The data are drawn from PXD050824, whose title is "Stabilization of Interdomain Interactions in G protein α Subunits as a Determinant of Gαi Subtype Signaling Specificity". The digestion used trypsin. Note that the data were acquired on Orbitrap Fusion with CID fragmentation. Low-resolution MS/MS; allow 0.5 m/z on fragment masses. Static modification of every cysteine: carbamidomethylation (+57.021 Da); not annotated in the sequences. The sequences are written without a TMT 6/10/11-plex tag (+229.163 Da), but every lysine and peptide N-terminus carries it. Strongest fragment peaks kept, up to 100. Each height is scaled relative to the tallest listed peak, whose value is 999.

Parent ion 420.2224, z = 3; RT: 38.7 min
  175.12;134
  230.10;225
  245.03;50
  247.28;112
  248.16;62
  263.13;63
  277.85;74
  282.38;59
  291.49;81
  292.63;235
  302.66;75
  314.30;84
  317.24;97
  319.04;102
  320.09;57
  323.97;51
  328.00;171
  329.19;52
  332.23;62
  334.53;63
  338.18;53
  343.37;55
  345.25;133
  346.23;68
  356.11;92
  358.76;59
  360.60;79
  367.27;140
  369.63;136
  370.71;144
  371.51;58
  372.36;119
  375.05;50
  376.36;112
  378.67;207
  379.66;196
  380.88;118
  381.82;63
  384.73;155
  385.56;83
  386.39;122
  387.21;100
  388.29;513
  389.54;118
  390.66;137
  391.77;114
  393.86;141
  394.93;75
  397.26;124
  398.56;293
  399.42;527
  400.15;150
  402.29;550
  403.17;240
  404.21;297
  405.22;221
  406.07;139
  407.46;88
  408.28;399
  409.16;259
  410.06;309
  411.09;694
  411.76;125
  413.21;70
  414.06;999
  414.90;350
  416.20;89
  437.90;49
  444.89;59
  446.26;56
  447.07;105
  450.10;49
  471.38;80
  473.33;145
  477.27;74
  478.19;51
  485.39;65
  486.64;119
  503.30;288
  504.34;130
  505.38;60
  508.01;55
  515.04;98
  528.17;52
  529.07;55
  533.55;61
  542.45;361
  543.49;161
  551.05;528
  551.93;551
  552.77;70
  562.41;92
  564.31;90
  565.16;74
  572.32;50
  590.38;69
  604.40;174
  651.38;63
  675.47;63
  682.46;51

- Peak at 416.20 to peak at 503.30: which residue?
  Gap of 87.10 observed, consistent with residue mass 87.03 for serine (S).

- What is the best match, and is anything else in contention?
  HCGATSAGLR [98%]

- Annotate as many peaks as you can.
  175.12 y1
345.25 y3
367.27 b1
378.67 b5^2+
416.20 y4
503.30 y5
504.34 y5 isotope
604.40 y6
675.47 y7

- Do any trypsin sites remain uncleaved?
  No site was missed.